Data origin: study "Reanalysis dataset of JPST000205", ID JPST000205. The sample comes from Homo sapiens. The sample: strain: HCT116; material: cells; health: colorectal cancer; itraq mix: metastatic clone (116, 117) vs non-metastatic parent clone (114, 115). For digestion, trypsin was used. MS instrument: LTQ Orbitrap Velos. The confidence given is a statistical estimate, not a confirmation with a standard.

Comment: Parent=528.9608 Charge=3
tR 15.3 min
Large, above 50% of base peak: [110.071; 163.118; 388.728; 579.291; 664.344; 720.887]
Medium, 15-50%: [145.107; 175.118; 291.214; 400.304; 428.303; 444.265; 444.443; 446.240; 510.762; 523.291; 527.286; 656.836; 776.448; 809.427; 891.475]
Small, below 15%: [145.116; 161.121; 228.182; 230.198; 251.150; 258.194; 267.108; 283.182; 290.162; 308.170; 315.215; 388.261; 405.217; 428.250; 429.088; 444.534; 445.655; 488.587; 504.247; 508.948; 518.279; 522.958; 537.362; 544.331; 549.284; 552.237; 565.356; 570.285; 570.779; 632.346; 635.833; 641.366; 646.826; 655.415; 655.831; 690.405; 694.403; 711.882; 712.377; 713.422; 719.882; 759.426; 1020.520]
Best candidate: [iTRAQ4plex]-LGIHEDSQNRK[iTRAQ4plex] 0.99
Modifications: an iTRAQ 4-plex tag on the N-terminus and an iTRAQ 4-plex tag on K11 | Mass error: -1.1 ppm | Backbone bonds with an ion: 7 of 10 | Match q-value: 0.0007 | Species: Homo sapiens | Order taken from the database: S7-R10
Explained peaks: immonium H (110.071) | whole tag (145.107) | a1 (230.198) | internal IH (251.150) | b1 (258.194) | internal HE (267.108) | b4²⁺ (283.182) | y1 (291.214) | internal GIH (308.170) | b2 (315.215) | y5²⁺ (388.728) | a3 (400.304) | b6²⁺ (405.217) | b3 (428.303) | y6²⁺ (446.240) | b8-NH3²⁺ (504.247) | y7²⁺ (510.762) | prec-H2O³⁺ (522.958) | prec-NH3³⁺ (523.291) | a4 (537.362) | y3-NH3 (544.331) | b4 (565.356) | y8-H2O²⁺ (570.285) | y8-NH3²⁺ (570.779) | y8²⁺ (579.291) | y9²⁺ (635.833) | y10-NH3²⁺ (655.831) | y10²⁺ (664.344) | b5 (694.403) | y5-NH3 (759.426) | y5 (776.448) | b6 (809.427) | y6 (891.475) | y7 (1020.520)